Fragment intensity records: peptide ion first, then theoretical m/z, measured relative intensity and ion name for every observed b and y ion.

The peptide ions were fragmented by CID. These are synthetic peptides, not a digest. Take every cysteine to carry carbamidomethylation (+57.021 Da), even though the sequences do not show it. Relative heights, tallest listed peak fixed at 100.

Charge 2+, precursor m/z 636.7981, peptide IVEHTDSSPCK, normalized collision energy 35
213.160 23 b2
307.143 6 y2
342.202 11 b3
348.172 93 b6^2
404.196 3 y3
435.204 4 b8^2
466.201 65 y8^2
479.261 35 b4
491.228 15 y4
530.722 55 y9^2
563.745 20 b10^2
578.260 21 y5
580.256 100 y10^2
580.309 100 b5
693.287 34 y6
695.336 4 b6
782.368 10 b7
794.335 76 y7
869.400 44 b8
931.394 67 y8
966.453 5 b9
1060.436 54 y9
1126.483 82 b10
1159.505 2 y10

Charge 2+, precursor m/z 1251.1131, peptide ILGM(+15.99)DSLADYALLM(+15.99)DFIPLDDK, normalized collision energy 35
377.167 1 y3
431.232 1 b4
490.251 6 y4
587.304 100 y5
633.291 7 b6
668.347 3 y11^2
700.388 10 y6
703.865 1 y12^2
746.375 3 b7
785.397 5 y13^2
817.412 10 b8
847.456 7 y7
878.429 4 y15^2
932.439 12 b9
962.483 33 y8
978.487 6 y17^2
1095.503 7 b10
1109.518 40 y9
1138.029 14 y20^2
1166.540 25 b11
1194.571 9 y21^2
1222.602 84 y10
1279.624 15 b12
1335.687 38 y11
1392.708 13 b13
1406.724 19 y12
1539.743 18 b14
1569.787 26 y13
1654.770 9 b15
1684.814 15 y14
1755.851 20 y15
1801.839 13 b16
1868.935 6 y16
1914.923 75 b17
1955.967 5 y17

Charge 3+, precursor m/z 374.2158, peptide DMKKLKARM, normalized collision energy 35
150.058 1 y1
189.102 1 y3^2
247.075 5 b2
252.136 1 b4^2
253.149 3 y4^2
306.159 1 y2
308.678 7 b5^2
309.691 8 y5^2
373.739 1 y6^2
377.197 4 y3
408.244 1 b7^2
437.786 100 y7^2
486.295 4 b8^2
503.265 14 b4
503.307 14 y8^2
505.292 11 y4
616.349 2 b5
618.376 7 y5
744.444 1 b6
746.471 3 y6

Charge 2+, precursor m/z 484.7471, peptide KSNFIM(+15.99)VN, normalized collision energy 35
133.061 1 y1
216.134 3 b2
232.129 26 y2
239.126 1 b4^2
295.668 1 b5^2
330.177 5 b3
369.186 25 b6^2
379.165 52 y3
418.720 13 b7^2
477.246 31 b4
492.249 15 y4
590.330 69 b5
639.317 8 y5
737.365 75 b6
753.360 3 y6
836.433 100 b7
840.392 1 y7